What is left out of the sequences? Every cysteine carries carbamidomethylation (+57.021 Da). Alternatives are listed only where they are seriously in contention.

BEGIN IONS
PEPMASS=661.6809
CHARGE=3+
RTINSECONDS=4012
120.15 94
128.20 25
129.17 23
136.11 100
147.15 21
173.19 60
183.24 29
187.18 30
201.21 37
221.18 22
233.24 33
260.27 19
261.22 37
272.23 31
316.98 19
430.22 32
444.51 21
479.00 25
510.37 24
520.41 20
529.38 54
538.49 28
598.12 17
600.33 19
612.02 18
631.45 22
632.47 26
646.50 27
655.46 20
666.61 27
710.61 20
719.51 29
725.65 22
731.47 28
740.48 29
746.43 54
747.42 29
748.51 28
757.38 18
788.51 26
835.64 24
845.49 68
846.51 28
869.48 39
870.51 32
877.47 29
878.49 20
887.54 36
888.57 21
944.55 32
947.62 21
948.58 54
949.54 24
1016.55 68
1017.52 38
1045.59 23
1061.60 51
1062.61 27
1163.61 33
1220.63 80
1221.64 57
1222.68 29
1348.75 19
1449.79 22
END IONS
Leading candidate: VTLGYTQGFFETEHLLK (confidence 99%)
Mods: none
Formula: C93H139N21O27
Theoretical neutral mass: 1982.0149 Da
Mass error: +3.0 ppm
Intensity explained: 40%
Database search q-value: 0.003
Protein: UDP-glucuronosyltransferase 1A4 (UGT1A4, P22310)
Location: 92-108
Neutral mass: 1982.021 Da
Order taken from the database: V1-T2, T12-E13
Assigned peaks:
136.11: immonium Y
120.15: immonium F
1220.63: y10
1016.55: y8
173.19: a2
1221.64: y10 isotope
869.48: y7
1017.52: y8 isotope
201.21: b2
1163.61: y9
187.18: y3^2+
740.48: y6
538.49: y13^3+
835.64: y14^2+
510.37: y4
725.65: y12^2+
1449.79: y12
147.15: y1
260.27: y2
1348.75: y11

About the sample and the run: Sample origin: Homo sapiens. Proteomic profiling of tumor and paired non-tumor liver tissues from patients with early-stage hepatocellular carcinoma, used to define proteomic subtypes with different clinical outcomes and candidate therapeutic targets. Each sample was pre-fractionated and analysed label-free. Protease: trypsin. Setup: Orbitrap Fusion, HCD. Fragment m/z values are accurate only to about 0.5.